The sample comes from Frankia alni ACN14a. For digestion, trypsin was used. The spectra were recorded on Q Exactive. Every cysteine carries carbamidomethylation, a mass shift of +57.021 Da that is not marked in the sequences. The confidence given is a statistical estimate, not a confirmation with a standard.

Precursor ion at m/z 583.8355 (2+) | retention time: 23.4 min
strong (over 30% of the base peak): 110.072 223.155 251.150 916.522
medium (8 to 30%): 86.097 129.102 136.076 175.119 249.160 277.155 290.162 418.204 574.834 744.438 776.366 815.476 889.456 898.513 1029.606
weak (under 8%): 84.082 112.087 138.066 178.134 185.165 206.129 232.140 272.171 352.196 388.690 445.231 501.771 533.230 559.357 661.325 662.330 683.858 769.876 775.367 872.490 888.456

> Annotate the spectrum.
175.119,y1
559.357,y5
744.438,y7
815.476,y8
916.522,y9
1029.606,y10
251.150,b2
352.196,b3
898.513,y9-H2O
662.330,b7-NH3
223.155,a2
574.834,p-H2O^2
86.097,L/I immonium
110.072,H immonium
112.087,R-NH3 immonium

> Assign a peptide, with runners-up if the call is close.
HLTAGQAVTLR
Estimated confidence: high, 99%